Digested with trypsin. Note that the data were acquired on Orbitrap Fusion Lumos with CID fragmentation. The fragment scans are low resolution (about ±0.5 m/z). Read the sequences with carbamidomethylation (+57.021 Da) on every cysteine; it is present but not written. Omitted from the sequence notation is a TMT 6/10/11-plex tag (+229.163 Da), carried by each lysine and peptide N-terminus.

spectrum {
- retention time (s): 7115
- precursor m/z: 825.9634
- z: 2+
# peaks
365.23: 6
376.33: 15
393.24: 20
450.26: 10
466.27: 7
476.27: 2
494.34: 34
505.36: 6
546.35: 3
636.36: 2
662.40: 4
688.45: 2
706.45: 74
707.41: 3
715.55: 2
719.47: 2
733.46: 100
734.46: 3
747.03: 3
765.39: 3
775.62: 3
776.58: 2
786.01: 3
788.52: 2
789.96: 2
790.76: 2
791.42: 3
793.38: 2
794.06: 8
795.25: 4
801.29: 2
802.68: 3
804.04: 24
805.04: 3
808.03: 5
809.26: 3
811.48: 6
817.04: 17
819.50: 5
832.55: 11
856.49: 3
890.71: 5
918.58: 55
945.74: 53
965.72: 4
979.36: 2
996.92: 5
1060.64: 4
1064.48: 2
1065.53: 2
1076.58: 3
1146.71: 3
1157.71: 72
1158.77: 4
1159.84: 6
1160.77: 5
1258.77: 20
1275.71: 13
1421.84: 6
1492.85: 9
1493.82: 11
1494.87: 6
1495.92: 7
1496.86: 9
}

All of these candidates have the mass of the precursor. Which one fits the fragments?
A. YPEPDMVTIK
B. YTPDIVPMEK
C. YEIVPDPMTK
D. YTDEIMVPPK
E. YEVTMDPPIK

Select B (YTPDIVPMEK).

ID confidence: 0.99
Peak annotations:
376.33  y1+
505.36  y2+
636.36  y3+
733.46  y4+
832.55  y5+
945.74  y6+
1060.64  y7+
1157.71  y8+
1258.77  y9+
393.24  b1+
494.34  b2+
706.45  b4+
819.50  b5+
918.58  b6+
1146.71  b8+
1275.71  b9+
715.55  y4-H2O+
476.27  b2-H2O+
688.45  b4-H2O+
365.23  a1+
466.27  a2+
817.04  p-H2O++
707.41  b4+ isotope
734.46  y4+ isotope
1158.77  y8+ isotope